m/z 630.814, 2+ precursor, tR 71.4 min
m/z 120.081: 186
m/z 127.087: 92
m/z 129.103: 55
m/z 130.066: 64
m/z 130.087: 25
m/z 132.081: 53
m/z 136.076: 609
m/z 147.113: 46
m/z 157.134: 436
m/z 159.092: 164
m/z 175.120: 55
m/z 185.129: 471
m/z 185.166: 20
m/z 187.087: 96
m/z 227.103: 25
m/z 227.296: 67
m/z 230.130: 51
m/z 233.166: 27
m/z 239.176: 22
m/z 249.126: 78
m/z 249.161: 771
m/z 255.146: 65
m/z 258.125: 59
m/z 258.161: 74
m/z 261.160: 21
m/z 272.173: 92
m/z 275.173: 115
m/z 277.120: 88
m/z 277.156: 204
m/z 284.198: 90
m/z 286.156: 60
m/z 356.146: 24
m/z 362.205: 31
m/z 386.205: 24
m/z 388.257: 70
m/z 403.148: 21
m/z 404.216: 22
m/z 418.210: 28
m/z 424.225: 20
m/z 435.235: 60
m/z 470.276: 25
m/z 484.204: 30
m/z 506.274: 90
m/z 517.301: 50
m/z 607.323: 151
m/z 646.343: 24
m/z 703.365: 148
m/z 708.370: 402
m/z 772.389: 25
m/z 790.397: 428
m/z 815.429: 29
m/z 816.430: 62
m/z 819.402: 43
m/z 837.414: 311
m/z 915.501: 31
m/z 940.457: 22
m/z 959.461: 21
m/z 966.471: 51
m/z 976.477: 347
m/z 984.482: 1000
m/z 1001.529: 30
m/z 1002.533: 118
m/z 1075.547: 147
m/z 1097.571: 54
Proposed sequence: YIFETTAYPR
Estimated confidence: very strong, 99%
Not ruled out: none close
Mods: none; Calculated mass: 1259.6186 Da; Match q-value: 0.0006; Neutral mass: 1259.613 Da; Residues the ladder does not order: none
Assigned peaks: 120.08 -> F immonium, 136.08 -> Y immonium, 175.12 -> y1, 233.17 -> internal IF-CO, 249.13 -> internal FE-CO, 249.16 -> a2, 255.15 -> y2-NH3, 261.16 -> internal IF, 272.17 -> y2, 277.12 -> internal FE, 277.16 -> b2, 418.21 -> y3-NH3, 424.23 -> b3, 435.24 -> y3, 506.27 -> y4, 607.32 -> y5, 708.37 -> y6, 819.40 -> y7-H2O, 837.41 -> y7, 966.47 -> y8-H2O, 984.48 -> y8, 1097.57 -> y9

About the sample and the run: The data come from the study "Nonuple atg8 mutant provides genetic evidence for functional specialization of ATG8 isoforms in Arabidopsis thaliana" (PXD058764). Source organism: Arabidopsis thaliana. Recorded for this sample: strain: Col-0; material: seedlings, 7-day-old; extract: streptavidin pull-down of biotinylated proteins, on-bead trypsin digest. The digestion used trypsin. The instrument in this experiment was Orbitrap Exploris 480; ions were fragmented by HCD.